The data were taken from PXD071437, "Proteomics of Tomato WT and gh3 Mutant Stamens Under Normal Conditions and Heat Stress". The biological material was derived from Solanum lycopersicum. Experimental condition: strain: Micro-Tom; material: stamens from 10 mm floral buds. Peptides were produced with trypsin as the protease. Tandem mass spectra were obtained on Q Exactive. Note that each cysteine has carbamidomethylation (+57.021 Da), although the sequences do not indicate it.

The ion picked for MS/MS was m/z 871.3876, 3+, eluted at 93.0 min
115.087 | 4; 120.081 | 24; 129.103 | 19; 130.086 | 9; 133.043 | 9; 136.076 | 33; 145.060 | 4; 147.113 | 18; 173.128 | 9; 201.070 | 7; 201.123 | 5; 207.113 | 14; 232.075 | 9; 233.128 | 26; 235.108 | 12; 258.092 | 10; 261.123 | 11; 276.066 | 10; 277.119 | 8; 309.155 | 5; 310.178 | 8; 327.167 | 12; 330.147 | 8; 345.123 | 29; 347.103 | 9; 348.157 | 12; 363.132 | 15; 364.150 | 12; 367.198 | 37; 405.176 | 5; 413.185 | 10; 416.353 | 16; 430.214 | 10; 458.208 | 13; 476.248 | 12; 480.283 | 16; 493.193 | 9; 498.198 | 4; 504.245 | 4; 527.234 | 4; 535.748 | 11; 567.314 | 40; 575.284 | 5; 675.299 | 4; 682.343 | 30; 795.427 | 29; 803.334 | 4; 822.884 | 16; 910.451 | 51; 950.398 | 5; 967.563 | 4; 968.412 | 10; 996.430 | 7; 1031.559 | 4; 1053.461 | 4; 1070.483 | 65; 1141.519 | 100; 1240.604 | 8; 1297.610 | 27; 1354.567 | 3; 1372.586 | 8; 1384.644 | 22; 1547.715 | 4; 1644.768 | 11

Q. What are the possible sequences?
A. GSMSISFEEPYSGVACDLDSLGYK - 99%

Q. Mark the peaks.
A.
| m/z | ion |
|---|---|
| 1141.519 | y10+ |
| 1070.483 | y9+ |
| 910.451 | y8+ |
| 567.314 | y5+ |
| 367.198 | y3+ |
| 136.076 | imm. Y |
| 682.343 | y6+ |
| 795.427 | y7+ |
| 345.123 | b4-H2O+ |
| 1297.610 | y12+ |
| 233.128 | int(PY-CO) |
| 120.081 | imm. F |
| 1384.644 | y13+ |
| 129.103 | y1-H2O+ |
| 147.113 | y1+ |
| 822.884 | y15++ |
| 480.283 | y4+ |
| 363.132 | b4+ |
| 207.113 | int(SF-CO) |
| 458.208 | b5-H2O+ |
| 364.150 | int(SFE) |
| 235.108 | int(SF) |
| 348.157 | int(PYS) |
| 261.123 | int(PY) |
| 1644.768 | y15+ |
| 535.748 | y9++ |
| 968.412 | b9+ |
| 258.092 | b3-H2O+ |
| 276.066 | int(CD) |
| 130.086 | y1-NH3+ |
| 232.075 | int(AC) |
| 493.193 | int(SFEE) |
| 347.103 | int(ACD) |
| 133.043 | imm. C(cam) |
| 173.128 | int(SI-CO) |
| 310.178 | y2+ |
| 277.119 | int(FE) |
| 1372.586 | b13+ |
| 330.147 | int(PYS-H2O) |
| 1240.604 | y11+ |
| 575.284 | int(PYSGVA) |
| 201.123 | int(SI) |
| 405.176 | int(PYSG) |
| 950.398 | b9-H2O+ |
| 145.060 | b2+ |
| 1547.715 | y14+ |
| 504.245 | int(PYSGV) |
| 1053.461 | y9-NH3+ |
| 527.234 | y9-NH3++ |
| 1354.567 | b13-H2O+ |

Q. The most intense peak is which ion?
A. m/z 1141.519 is y10+: the last 10 residues (ACDLDSLGYK), charge 1+.

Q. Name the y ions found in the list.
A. y1, y2, y3, y4, y5, y6, y7, y8, y9, y10, y11, y12, y13, y14 and y15.

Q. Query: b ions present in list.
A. b2, b4, b9 and b13.

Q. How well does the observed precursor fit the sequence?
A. m/z (calc) = 871.3892; error = -1.9 ppm.